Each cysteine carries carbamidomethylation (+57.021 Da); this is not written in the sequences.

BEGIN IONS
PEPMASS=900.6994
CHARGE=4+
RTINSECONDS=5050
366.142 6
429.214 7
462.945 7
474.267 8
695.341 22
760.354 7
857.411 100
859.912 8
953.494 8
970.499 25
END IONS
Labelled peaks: 857.411 y8, 970.499 y9, 695.341 b7-NH3, 474.267 y4, 760.354 y7, 429.214 y8^2
Call: EANNLGIPVFSIVDTNSDPDGVDFIIPGNDDAIR (possible)
Observed mass: 3598.768 Da

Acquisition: Digested with trypsin. Mass spectrometer Q Exactive HF, fragmentation HCD.